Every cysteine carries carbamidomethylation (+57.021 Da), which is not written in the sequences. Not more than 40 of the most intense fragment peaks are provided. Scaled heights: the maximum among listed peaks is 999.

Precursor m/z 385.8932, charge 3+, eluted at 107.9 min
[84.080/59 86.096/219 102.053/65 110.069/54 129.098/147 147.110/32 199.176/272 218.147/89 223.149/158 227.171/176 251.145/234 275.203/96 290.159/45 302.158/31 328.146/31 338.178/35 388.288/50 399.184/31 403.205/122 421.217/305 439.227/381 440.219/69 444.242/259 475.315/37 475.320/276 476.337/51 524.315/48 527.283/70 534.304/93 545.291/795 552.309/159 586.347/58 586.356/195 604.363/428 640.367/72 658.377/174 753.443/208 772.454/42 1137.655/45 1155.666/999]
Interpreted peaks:
m/z 147.11: y1 +K
m/z 275.20: y2 +K
m/z 388.29: y3 +L
m/z 475.32: y4 +S
m/z 604.36: y5 +E
m/z 251.15: b2 +HI
m/z 338.18: b3 +S
m/z 439.23: b4 +T
m/z 552.31: b5 +I
m/z 586.36: y5-H2O
m/z 421.22: b4-H2O
m/z 534.30: b5-H2O
m/z 223.15: a2
m/z 524.32: a5
m/z 1155.67: precursor
m/z 84.08: K-NH3 immonium
m/z 86.10: L/I immonium
m/z 102.05: E immonium
m/z 110.07: H immonium
Call: HISTIESLKK
Reliability: very high, 99%
Also possible: none in contention
Molecular formula: C51H90N14O16
Calculated mass: 1154.6659 Da
Precursor mass error: -7.0 ppm
Matched intensity: 58%
Bond coverage: 8 of 9
Observed mass: 1154.658 Da

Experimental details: The sample: organism: Helicobacter pylori. The enzyme used for digestion was trypsin.